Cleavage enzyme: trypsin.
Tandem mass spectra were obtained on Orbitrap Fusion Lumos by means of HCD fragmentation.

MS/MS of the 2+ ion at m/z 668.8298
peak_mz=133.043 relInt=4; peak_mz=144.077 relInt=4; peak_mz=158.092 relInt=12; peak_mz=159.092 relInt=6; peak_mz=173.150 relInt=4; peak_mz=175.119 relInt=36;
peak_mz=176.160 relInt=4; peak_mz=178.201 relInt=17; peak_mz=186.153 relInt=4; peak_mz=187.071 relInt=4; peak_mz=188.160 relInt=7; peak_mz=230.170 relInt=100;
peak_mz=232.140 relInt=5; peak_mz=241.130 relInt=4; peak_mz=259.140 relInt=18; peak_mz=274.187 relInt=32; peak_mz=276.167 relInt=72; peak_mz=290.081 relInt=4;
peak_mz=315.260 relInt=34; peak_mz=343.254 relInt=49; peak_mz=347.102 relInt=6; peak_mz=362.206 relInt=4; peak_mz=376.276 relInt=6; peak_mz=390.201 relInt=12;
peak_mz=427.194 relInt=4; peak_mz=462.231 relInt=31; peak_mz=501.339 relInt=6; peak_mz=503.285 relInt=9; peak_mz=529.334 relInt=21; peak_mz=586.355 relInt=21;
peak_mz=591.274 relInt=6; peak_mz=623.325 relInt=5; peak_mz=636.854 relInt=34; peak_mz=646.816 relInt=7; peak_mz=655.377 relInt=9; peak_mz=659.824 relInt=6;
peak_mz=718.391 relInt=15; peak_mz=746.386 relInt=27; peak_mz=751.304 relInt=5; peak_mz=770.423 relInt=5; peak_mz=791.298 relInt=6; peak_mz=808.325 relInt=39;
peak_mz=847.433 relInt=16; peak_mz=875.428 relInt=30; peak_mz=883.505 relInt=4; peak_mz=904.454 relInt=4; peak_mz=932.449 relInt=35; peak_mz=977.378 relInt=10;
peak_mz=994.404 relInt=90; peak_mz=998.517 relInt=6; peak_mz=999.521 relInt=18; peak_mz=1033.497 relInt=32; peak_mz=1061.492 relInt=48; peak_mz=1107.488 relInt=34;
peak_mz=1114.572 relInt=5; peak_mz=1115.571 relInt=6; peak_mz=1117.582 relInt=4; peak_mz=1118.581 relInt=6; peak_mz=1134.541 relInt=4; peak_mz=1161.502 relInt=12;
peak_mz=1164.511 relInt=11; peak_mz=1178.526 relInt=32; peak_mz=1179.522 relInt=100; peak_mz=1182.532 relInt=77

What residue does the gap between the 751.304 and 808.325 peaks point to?
The gap is 57.021, which matches glycine (G), residue mass 57.021.

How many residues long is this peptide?
It contains 9 residues.

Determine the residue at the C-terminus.
Arginine (R).

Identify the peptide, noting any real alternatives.
[+229.1629]-LWGC[+57.0215]EGETR
How sure: almost certain

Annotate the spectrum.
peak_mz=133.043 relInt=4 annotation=imm. C(cam); peak_mz=144.077 relInt=4 annotation=unassigned; peak_mz=158.092 relInt=12 annotation=y1-NH3; peak_mz=159.092 relInt=6 annotation=imm. W; peak_mz=173.150 relInt=4 annotation=unassigned; peak_mz=175.119 relInt=36 annotation=y1;
peak_mz=176.160 relInt=4 annotation=unassigned; peak_mz=178.201 relInt=17 annotation=unassigned; peak_mz=186.153 relInt=4 annotation=unassigned; peak_mz=187.071 relInt=4 annotation=internal EG; peak_mz=188.160 relInt=7 annotation=unassigned; peak_mz=230.170 relInt=100 annotation=intact tag;
peak_mz=232.140 relInt=5 annotation=unassigned; peak_mz=241.130 relInt=4 annotation=unassigned; peak_mz=259.140 relInt=18 annotation=y2-NH3; peak_mz=274.187 relInt=32 annotation=unassigned; peak_mz=276.167 relInt=72 annotation=y2; peak_mz=290.081 relInt=4 annotation=internal C[+57.0215]E;
peak_mz=315.260 relInt=34 annotation=a1; peak_mz=343.254 relInt=49 annotation=b1; peak_mz=347.102 relInt=6 annotation=internal GC[+57.0215]E; peak_mz=362.206 relInt=4 annotation=unassigned; peak_mz=376.276 relInt=6 annotation=unassigned; peak_mz=390.201 relInt=12 annotation=unassigned;
peak_mz=427.194 relInt=4 annotation=unassigned; peak_mz=462.231 relInt=31 annotation=y4; peak_mz=501.339 relInt=6 annotation=a2; peak_mz=503.285 relInt=9 annotation=unassigned; peak_mz=529.334 relInt=21 annotation=b2; peak_mz=586.355 relInt=21 annotation=b3;
peak_mz=591.274 relInt=6 annotation=y5; peak_mz=623.325 relInt=5 annotation=unassigned; peak_mz=636.854 relInt=34 annotation=unassigned; peak_mz=646.816 relInt=7 annotation=unassigned; peak_mz=655.377 relInt=9 annotation=unassigned; peak_mz=659.824 relInt=6 annotation=prec-H2O++;
peak_mz=718.391 relInt=15 annotation=a4; peak_mz=746.386 relInt=27 annotation=b4; peak_mz=751.304 relInt=5 annotation=y6; peak_mz=770.423 relInt=5 annotation=unassigned; peak_mz=791.298 relInt=6 annotation=y7-NH3; peak_mz=808.325 relInt=39 annotation=y7;
peak_mz=847.433 relInt=16 annotation=a5; peak_mz=875.428 relInt=30 annotation=b5; peak_mz=883.505 relInt=4 annotation=unassigned; peak_mz=904.454 relInt=4 annotation=a6; peak_mz=932.449 relInt=35 annotation=b6; peak_mz=977.378 relInt=10 annotation=y8-NH3;
peak_mz=994.404 relInt=90 annotation=y8; peak_mz=998.517 relInt=6 annotation=unassigned; peak_mz=999.521 relInt=18 annotation=unassigned; peak_mz=1033.497 relInt=32 annotation=a7; peak_mz=1061.492 relInt=48 annotation=b7; peak_mz=1107.488 relInt=34 annotation=unassigned;
peak_mz=1114.572 relInt=5 annotation=unassigned; peak_mz=1115.571 relInt=6 annotation=unassigned; peak_mz=1117.582 relInt=4 annotation=unassigned; peak_mz=1118.581 relInt=6 annotation=unassigned; peak_mz=1134.541 relInt=4 annotation=unassigned; peak_mz=1161.502 relInt=12 annotation=unassigned;
peak_mz=1164.511 relInt=11 annotation=unassigned; peak_mz=1178.526 relInt=32 annotation=unassigned; peak_mz=1179.522 relInt=100 annotation=unassigned; peak_mz=1182.532 relInt=77 annotation=unassigned

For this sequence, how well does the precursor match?
The m/z should be 668.8295 in theory, so the error is +0.5 ppm.

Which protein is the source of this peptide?
Alanine--glyoxylate aminotransferase (Agxt, O35423), residues 272 to 280.

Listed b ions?
b1, b2, b3, b4, b5, b6 and b7.